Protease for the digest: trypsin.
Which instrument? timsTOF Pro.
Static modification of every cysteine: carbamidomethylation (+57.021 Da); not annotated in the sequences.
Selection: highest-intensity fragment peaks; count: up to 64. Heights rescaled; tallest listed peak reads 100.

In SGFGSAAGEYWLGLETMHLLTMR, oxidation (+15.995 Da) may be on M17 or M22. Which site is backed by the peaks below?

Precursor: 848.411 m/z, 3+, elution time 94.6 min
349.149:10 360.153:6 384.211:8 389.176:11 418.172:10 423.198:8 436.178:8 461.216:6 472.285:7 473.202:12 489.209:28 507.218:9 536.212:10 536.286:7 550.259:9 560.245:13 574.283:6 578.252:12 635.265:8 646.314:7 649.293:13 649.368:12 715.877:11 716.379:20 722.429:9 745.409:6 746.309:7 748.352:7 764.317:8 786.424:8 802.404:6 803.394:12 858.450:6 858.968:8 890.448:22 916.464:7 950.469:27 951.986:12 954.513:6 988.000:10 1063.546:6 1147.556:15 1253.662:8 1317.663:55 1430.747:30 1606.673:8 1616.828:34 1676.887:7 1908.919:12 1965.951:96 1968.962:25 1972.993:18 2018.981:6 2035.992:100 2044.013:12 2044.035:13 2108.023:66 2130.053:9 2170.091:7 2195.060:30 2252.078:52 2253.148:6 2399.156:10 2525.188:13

The site is M22, that is, SGFGSAAGEYWLGLETMHLLTM(+15.99)R. Modification at M22 explains y3 at 423.198, y5 at 649.368 and y6 at 786.424; modification at M17 does not.

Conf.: 0.99
Assigned peaks: y3 (423.198) | y4 (536.286) | y5 (649.368) | y6 (786.424) | y9 (1147.556) | y9^2+ (574.283) | y11 (1317.663) | y12 (1430.747) | y12^2+ (715.877) | y13 (1616.828) | y14^2+ (890.448) | y15 (1908.919) | y16 (1965.951) | y18 (2108.023) | y19 (2195.060) | y20 (2252.078) | y21 (2399.156) | b4 (349.149) | b5 (436.178) | b6 (507.218) | b7 (578.252) | b9 (764.317) | y4-64 (472.285) | y6-64 (722.429) | y8-64 (954.513) | y11-64 (1253.662) | y14-64^2+ (858.450) | y17-64 (1972.993) | y17-18 (2018.981) | y18-64 (2044.035) | b5-18 (418.172) | b6-18 (489.209) | b7-18 (560.245) | b9-18 (746.309) | a7 (550.259) | int(GEYW) (536.212)
Looks chimeric with: DYNELLFAWQGWR/2 at m/z 849.41, with b5 (635.265) | b6 (748.352) | y6 (803.394) | y8 (1063.546)